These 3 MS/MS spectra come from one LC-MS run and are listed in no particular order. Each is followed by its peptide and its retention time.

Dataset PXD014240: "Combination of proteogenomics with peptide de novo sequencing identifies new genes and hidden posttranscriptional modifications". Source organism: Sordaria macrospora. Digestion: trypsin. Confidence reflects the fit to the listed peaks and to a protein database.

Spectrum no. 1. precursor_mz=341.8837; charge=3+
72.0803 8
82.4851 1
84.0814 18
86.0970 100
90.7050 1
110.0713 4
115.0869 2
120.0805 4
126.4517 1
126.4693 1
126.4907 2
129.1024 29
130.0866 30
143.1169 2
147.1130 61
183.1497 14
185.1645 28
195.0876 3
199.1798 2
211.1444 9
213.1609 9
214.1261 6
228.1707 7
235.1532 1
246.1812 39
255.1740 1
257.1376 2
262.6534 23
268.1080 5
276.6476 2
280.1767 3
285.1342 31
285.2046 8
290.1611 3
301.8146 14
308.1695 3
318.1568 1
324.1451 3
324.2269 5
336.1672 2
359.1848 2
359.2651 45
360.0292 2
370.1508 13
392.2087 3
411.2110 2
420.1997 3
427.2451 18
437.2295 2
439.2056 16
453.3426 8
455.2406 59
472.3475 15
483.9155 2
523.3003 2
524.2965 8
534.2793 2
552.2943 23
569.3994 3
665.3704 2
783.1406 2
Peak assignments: y1 147.1130, y2 246.1812, y3 359.2651, y4 472.3475, y5 569.3994, y5++ 285.2046, b2 285.1342, b4 455.2406, b5 552.2943, b5++ 276.6476, b6 665.3704, y1-H2O 129.1024, y1-NH3 130.0866, y2-H2O 228.1707, b3-H2O 324.1451, b4-H2O 437.2295, b5-H2O 534.2793, a2 257.1376, a4 427.2451, a5 524.2965, int. IP-CO 183.1497, int. IV-CO 185.1645, int. HG 195.0876, int. IP 211.1444, int. IV 213.1609, int. HGI 308.1695, int. IPI 324.2269, imm. V 72.0803, imm. K-NH3 84.0814, imm. L/I 86.0970, imm. H 110.0713, imm. F 120.0805
Likeliest peptide: FHGIPIIVK
Estimated probability: 99%
Eluted at 45.2 min

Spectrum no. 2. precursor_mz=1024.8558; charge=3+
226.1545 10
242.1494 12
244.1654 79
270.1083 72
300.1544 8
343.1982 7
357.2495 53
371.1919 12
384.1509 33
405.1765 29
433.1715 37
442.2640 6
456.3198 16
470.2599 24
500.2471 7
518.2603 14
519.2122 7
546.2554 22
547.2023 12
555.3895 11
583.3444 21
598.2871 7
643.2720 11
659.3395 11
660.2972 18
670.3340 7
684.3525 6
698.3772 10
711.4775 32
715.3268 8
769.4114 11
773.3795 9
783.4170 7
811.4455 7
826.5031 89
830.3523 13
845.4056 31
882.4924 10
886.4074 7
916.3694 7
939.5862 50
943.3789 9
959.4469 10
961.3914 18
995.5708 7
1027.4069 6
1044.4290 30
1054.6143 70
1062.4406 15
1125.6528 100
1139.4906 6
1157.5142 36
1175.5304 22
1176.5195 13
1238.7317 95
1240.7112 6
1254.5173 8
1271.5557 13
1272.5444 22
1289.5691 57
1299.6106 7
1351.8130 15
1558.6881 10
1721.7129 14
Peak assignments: y2 244.1654, y3 357.2495, y4 456.3198, y5 555.3895, y7 711.4775, y8 826.5031, y9 939.5862, y10 1054.6143, y11 1125.6528, y12 1238.7317, y13 1351.8130, b2 242.1494, b3 343.1982, b6 715.3268, b7 830.3523, b8 961.3914, b9 1062.4406, b10 1175.5304, b11 1289.5691, b15 1721.7129, y2-H2O 226.1545, b8-H2O 943.3789, b9-H2O 1044.4290, b10-H2O 1157.5142, b11-H2O 1271.5557, b11-NH3 1272.5444, int. PGD 270.1083, int. IAD 300.1544, int. N(deam)GVV 371.1919, int. NPGD 384.1509, int. PGDY 433.1715, int. PGDYI 546.2554, int. PGDYII 659.3395
Likeliest peptide: LQTDEQDMTINPGDYIIADIN(deam)GVVVLPK
Estimated probability: 99%
Eluted at 104.6 min

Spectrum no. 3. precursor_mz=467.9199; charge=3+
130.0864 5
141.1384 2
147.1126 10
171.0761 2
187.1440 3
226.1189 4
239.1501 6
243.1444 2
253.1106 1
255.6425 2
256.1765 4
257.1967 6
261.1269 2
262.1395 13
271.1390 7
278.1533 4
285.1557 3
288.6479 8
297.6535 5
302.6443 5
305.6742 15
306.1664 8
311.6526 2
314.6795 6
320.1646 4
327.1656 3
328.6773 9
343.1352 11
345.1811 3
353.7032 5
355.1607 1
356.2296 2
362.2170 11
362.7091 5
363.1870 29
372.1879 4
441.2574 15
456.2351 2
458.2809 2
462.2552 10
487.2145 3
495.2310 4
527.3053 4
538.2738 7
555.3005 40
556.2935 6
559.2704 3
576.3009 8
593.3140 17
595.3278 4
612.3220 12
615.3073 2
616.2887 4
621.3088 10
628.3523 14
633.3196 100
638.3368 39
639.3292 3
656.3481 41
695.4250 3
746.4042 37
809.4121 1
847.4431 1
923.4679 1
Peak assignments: y1 147.1126, y2 262.1395, y3 363.1870, y4 462.2552, y5 576.3009, y6 633.3196, y7 746.4042, y8 847.4431, y10++ 538.2738, b2 256.1765, b4 441.2574, b5 555.3005, b5++ 278.1533, b6 656.3481, b6++ 328.6773, y1-NH3 130.0864, y5-NH3 559.2704, y6-H2O 615.3073, y6-NH3 616.2887, b2-NH3 239.1501, b6-H2O 638.3368, b6-NH3++ 320.1646, b9-NH3 923.4679, a5 527.3053, a6 628.3523, int. GNV 271.1390, int. LGN 285.1557, int. GNVT 372.1879
Likeliest peptide: VRANNTLGNVTDK
Estimated probability: 99%
Eluted at 9.4 min